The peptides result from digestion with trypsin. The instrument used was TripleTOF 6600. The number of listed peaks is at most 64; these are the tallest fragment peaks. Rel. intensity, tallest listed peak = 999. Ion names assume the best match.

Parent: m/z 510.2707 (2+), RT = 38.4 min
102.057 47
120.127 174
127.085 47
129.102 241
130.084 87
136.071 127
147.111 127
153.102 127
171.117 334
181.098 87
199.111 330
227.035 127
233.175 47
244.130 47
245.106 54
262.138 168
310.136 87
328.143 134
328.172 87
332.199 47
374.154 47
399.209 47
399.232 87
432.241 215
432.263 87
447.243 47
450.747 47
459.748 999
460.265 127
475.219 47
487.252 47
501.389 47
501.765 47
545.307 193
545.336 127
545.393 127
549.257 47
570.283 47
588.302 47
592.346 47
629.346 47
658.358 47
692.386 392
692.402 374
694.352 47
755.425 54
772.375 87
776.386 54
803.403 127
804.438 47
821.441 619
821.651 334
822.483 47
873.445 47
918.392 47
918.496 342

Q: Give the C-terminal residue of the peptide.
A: Lysine (K)

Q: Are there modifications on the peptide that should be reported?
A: Nope.

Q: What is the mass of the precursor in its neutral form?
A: Mass (neutral) 1018.527 Da, computed as (m/z − 1.00728) × 2.

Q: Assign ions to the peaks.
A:
102.057: Imm-E
129.102: y1-H2O
130.084: y1-NH3
147.111: y1
171.117: a2
181.098: b2-H2O
199.111: b2
244.130: y2-H2O
245.106: y2-NH3
262.138: y2
310.136: b3-H2O
328.143: b3
432.241: y4
450.747: y8-H2O^2+
459.748: y8^2+
475.219: b4
487.252: internal PEFL
501.765: precursor-NH3^2+
545.336: y5
570.283: b5-H2O
588.302: b5
692.402: y6
803.403: y7-H2O
804.438: y7-NH3
821.441: y7
873.445: b8
918.496: y8

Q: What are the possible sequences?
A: TPEFLGLDK [90%]

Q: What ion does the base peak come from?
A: m/z 459.748 is assigned as y8^2+, that is, the last 8 residues (PEFLGLDK), charge 2+.

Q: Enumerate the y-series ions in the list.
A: y1, y2, y4, y5, y6, y7 and y8.